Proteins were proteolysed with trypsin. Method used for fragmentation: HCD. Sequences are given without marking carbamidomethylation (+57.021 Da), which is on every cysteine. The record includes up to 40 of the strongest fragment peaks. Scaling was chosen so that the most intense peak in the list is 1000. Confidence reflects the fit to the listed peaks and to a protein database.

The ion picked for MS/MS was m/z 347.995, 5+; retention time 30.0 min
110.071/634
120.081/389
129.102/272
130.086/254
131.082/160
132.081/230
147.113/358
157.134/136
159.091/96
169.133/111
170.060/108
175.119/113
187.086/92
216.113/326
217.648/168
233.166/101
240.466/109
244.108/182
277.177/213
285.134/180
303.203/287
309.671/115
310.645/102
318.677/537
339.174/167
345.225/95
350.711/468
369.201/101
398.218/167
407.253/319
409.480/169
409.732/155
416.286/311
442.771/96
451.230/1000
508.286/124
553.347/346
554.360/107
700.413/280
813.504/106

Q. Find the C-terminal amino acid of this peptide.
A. The residue is lysine (K).

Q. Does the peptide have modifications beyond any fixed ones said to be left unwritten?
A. Nope.

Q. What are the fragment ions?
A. [(147.113, "y1 +K"), (303.203, "y3 +GV"), (416.286, "y4 +I"), (553.347, "y5 +H"), (277.177, "y5 2+"), (700.413, "y6 +F"), (350.711, "y6 2+"), (813.504, "y7 +L"), (407.253, "y7 2+"), (442.771, "y8 2+ +A"), (285.134, "b5 2+"), (129.102, "y1-H2O"), (130.086, "y1-NH3"), (398.218, "int LFH"), (110.071, "immonium H"), (120.081, "immonium F")]

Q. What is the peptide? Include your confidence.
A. TSDHKPVSALFHIGVK [confident]

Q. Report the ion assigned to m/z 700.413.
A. The peak at m/z 700.413 belongs to y6, i.e. the last 6 residues (FHIGVK), charge 1+.

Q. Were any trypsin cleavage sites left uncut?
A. Missed sites: 0.